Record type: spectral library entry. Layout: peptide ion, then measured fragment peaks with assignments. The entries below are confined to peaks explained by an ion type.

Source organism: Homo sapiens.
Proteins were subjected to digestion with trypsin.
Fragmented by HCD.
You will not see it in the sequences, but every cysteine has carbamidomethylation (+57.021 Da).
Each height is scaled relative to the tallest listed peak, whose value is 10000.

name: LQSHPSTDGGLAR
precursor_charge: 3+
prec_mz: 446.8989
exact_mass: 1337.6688
mz: [873.444, 855.431, 776.385, 689.354, 604.788, 604.295, 588.311, 549.271, 505.759, 497.246, 473.284, 440.893, 437.227, 416.264, 353.156, 335.147, 246.157, 242.150, 225.121, 175.119, 110.072]
rel_int: [10000, 620, 1630, 1390, 3267, 1071, 1600, 454, 529, 475, 3721, 996, 975, 399, 563, 1344, 1232, 614, 525, 1624, 4304]
label: ["y9", "y9-H2O", "y8", "y7", "y12-NH3^2+", "y12-H2O^2+", "y6", "y11^2+", "y10^2+", "y10-NH3^2+", "y5", "p-H2O^3+", "y9^2+", "y4", "internal-QSH", "internal-QSH-H2O", "y2", "b2", "b2-NH3", "y1", "imm H"]
Probability correct: 99%